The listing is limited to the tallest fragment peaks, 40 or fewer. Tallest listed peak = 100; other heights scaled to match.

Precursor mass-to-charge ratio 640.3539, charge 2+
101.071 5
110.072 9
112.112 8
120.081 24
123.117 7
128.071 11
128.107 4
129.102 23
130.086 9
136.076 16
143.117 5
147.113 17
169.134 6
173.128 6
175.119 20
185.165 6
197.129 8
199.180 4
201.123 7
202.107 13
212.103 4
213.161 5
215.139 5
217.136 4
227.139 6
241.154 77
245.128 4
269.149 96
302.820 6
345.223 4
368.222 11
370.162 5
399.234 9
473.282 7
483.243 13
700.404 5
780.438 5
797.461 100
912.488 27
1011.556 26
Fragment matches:
175.12 → y1 +R
345.22 → y3 +AV
473.28 → y4 +Q
700.40 → y6 +NI
797.46 → y7 +P
399.23 → y7++
912.49 → y8 +D
1011.56 → y9 +V
269.15 → b2 +(+26)-LE
483.24 → b4 +VD
780.44 → y7-NH3
112.11 → a1
241.15 → a2
212.10 → internal PN
101.07 → imm Q
ID: (+26)-LEVDPNIQAVR [high]
Precursor mass error: +0.0 ppm
Cleavages seen: 7 of 10
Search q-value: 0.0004

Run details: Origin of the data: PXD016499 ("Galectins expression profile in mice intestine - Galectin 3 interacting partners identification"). Species of origin: Mus musculus. Sample conditions: strain: C57BL/6; material: jejunum enterocytes. Protease: trypsin. Precursors were fragmented using HCD.